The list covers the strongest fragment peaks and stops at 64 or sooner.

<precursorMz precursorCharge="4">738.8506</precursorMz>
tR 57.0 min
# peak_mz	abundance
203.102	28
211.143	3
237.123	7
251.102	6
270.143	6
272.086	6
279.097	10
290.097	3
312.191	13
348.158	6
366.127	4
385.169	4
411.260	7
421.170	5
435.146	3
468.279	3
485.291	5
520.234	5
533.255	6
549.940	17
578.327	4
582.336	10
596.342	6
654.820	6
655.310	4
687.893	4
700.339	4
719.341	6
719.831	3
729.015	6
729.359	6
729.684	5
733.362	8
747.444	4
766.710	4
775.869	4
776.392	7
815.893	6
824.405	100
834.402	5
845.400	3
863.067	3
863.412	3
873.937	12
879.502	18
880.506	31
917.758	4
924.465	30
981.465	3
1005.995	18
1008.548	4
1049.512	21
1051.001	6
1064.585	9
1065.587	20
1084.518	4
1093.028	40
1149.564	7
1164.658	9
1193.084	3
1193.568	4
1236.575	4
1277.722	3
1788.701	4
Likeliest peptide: TTYDSSLSSYTVPLEKDNSEEFRQR
ID confidence: 99%
Modified residues: none
Chemical formula: C126H194N34O48
Matched intensity: 59%
Source protein: Ataxin-2-like protein (ATXN2L, Q8WWM7)
Precursor neutral mass: 2951.373 Da
Stretches of unproven order: D4-S5, K16-D17, N18-R25
Fragment ions: 203.102 b2+; 211.143 int PL; 251.102 int SY; 272.086 int DSS-H2O; 279.097 int YD; 290.097 int DSS; 348.158 b3-H2O+; 366.127 int YDS; 533.255 y8++; 549.940 y13+++; 654.820 y10++; 719.341 y11++; 729.015 y18+++; 766.710 y19+++; 775.869 y12++; 815.893 y13-NH3++; 824.405 y13++; 863.067 y22+++; 873.937 y14++; 924.465 y15++; 1005.995 y16++; 1049.512 y17++; 1084.518 y18-NH3++; 1093.028 y18++; 1149.564 y19++; 1193.084 y20++
Further peaks fit a co-eluting peptide: TPIVGQPSIPGGPVR (2+, m/z 737.92): 312.191 b3+; 411.260 b4+; 468.279 b5+; 582.336 y6+; 596.342 b6+; 879.502 y9+; 1064.585 y11+

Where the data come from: The biological material was derived from Homo sapiens. Sample details: strain: HEK293; material: cell lysate; extract: GFP-Trap affinity pull-down. Digested with trypsin. MS2 spectra: HCD, acquired on Q Exactive HF-X.